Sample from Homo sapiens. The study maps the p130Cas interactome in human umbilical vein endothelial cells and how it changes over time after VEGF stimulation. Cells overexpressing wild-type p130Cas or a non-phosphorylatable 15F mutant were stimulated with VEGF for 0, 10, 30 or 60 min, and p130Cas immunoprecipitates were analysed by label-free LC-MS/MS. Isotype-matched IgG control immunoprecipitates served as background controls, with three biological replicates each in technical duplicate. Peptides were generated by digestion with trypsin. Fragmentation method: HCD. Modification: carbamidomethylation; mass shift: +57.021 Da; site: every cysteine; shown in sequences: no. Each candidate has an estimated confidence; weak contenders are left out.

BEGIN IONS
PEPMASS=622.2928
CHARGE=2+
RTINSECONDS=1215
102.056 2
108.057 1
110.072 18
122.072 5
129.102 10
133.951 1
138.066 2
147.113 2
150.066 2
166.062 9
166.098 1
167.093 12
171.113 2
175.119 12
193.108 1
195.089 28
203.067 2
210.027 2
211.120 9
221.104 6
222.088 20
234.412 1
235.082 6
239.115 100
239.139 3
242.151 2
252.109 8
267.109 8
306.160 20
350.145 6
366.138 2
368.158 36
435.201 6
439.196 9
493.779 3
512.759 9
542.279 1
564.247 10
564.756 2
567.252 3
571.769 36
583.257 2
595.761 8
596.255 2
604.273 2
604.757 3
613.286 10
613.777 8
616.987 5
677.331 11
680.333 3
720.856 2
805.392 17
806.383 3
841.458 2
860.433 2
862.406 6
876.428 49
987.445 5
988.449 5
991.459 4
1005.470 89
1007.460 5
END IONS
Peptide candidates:
- THEAQIQ[Deamidated]EMR (high)
PTMs: deamidation on Q7
Chemical formula: C50H82N16O19S
Precursor mass error: +3.8 ppm
Intensity explained: 72%
Bond coverage: 9 of 9
Protein match: Myosin-9 (MYH9, P35579)
Location: 1182-1191
Taxon: Homo sapiens
Measured neutral mass: 1242.571 Da
Residues whose order the peaks leave open: none
Interpreted peaks: 102.056 is E immonium | 110.072 is H immonium | 175.119 is y1 | 211.120 is a2 | 221.104 is b2-18 | 239.115 is b2 | 242.151 is internal QI | 267.109 is internal HE | 306.160 is y2 | 350.145 is b3-18 | 368.158 is b3 | 435.201 is y3 | 439.196 is b4 | 564.247 is y4 | 567.252 is b5 | 571.769 is y9^2 | 613.286 is p-18^2 | 613.777 is p-17^2 | 677.331 is y5 | 680.333 is b6 | 805.392 is y6 | 876.428 is y7 | 988.449 is y8-17 | 1005.470 is y8